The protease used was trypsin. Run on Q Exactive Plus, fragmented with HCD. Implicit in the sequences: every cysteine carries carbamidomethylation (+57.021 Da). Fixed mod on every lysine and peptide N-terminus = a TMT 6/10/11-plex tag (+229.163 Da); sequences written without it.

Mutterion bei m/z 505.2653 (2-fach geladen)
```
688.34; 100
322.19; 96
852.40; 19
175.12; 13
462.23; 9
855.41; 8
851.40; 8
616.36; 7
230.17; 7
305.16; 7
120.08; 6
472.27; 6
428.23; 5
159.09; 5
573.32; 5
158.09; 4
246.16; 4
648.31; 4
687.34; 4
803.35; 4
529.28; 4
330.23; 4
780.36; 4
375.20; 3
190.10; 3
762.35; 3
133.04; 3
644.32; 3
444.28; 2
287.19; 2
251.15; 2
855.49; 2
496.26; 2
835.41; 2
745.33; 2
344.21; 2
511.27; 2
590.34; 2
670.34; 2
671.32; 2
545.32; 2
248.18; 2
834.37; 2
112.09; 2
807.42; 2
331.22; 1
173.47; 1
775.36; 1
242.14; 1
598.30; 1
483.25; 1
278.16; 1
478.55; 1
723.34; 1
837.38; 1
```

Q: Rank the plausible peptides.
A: GGQTDFR
Chance of being right: 0.99

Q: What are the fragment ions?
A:
112.09 immonium R-NH3
120.08 immonium F
158.09 y1-NH3
175.12 y1
230.17 tag ion
287.19 b1
305.16 y2-NH3
322.19 y2
344.21 b2
444.28 a3
472.27 b3
496.26 precursor-H2O 2+
545.32 a4
573.32 b4
648.31 y5-H2O
670.34 b5-H2O
671.32 b5-NH3
688.34 b5
723.34 y6
807.42 a6
835.41 b6

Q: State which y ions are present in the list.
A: y1, y2 and y6.